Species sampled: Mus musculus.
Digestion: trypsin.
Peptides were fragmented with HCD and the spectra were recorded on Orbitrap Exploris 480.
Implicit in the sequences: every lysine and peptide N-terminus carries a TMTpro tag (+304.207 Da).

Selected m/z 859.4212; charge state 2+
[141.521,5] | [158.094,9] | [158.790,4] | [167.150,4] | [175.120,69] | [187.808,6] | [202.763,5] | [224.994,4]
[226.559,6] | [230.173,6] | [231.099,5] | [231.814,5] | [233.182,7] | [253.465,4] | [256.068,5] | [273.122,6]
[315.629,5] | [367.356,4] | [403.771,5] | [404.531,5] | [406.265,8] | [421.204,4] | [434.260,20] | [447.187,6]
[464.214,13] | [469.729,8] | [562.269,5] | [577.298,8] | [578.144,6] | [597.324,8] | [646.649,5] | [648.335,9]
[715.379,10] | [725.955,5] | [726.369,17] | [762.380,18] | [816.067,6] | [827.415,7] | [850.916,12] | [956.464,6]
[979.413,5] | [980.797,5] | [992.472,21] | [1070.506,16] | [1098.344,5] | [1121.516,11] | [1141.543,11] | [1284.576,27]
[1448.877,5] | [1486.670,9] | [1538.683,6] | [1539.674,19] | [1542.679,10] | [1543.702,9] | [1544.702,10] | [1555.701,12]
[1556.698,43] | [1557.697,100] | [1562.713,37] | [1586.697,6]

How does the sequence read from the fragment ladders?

Neutral precursor mass: 1716.828 Da, from m/z 859.4212 at charge 2+.

Take water plus a proton (19.018) as the start and read the y series from the C-terminus:
y1 175.120: +156.102 = R
y? 464.214: +289.094 = perhaps C + W (order unknown)
y? 577.298: +113.084 = L/I
y? 648.335: +71.037 = A
y? 762.380: +114.045 = N
y? 992.472: +230.092 = perhaps E + T, or M + V (order unknown)
y? 1121.516: +129.044 = E
y? 1284.576: +163.060 = Y
The gap from the last y ion to the whole peptide (MH+) is 433.26, which corresponds to E with the terminal +304.21

The b ions, taken from the N-terminus, build up from a proton (1.007):
b1 434.260: +433.253 = E with the terminal +304.21
b2 597.324: +163.064 = Y
b3 726.369: +129.045 = E
b4 827.415: +101.046 = T
b5 956.464: +129.049 = E
b6 1070.506: +114.042 = N
b7 1141.543: +71.037 = A

Reading, N- to C-terminus: EYETENAL{289.094}R (unresolved stretches are given as masses). Any L could be I.

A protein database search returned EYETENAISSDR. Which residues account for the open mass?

- SSD: calculated 289.091, observed 289.094
The peptide's calculated mass is 1716.813 Da.

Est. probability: 0.99
Labelled peaks:
175.120,y1
464.214,y4
577.298,y5
648.335,y6
762.380,y7
992.472,y9
1121.516,y10
1284.576,y11
434.260,b1
597.324,b2
726.369,b3
827.415,b4
956.464,b5
1070.506,b6
1141.543,b7
158.094,y1-NH3
273.122,y2-NH3
447.187,y4-NH3
406.265,a1
231.099,ET internal